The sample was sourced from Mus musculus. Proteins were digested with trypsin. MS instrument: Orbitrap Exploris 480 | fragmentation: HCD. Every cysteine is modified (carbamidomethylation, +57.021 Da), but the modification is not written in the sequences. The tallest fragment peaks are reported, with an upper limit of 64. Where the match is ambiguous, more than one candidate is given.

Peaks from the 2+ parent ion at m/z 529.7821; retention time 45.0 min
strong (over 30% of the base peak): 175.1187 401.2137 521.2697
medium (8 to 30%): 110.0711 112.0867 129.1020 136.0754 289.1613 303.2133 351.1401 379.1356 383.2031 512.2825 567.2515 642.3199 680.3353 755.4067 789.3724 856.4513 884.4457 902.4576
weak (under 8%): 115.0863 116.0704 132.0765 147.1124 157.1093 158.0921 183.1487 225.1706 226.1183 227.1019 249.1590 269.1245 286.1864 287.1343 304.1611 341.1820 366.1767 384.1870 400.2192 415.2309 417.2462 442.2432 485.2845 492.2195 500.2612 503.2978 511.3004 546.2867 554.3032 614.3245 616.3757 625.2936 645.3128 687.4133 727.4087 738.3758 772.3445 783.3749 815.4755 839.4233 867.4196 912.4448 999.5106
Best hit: RLNEELER
How sure: possible, 50%
Next best: RINEEIER - possible, 50%
These differ only by I and L, which have the same mass.
Observed mass: 1057.550 Da
Fragment ions (best match): 175.12 (y1) | 521.27 (precursor-NH3^2) | 642.32 (b5) | 884.45 (b7) | 902.46 (y7) | 856.45 (a7) | 755.41 (b6) | 789.37 (y6) | 112.09 (Imm-R-NH3) | 158.09 (y1-NH3) | 417.25 (y3) | 304.16 (y2) | 625.29 (b5-NH3) | 157.11 (y1-H2O) | 546.29 (y4) | 727.41 (a6) | 614.32 (a5) | 867.42 (b7-NH3) | 287.13 (y2-NH3) | 738.38 (b6-NH3) | 772.34 (y6-NH3) | 400.22 (y3-NH3)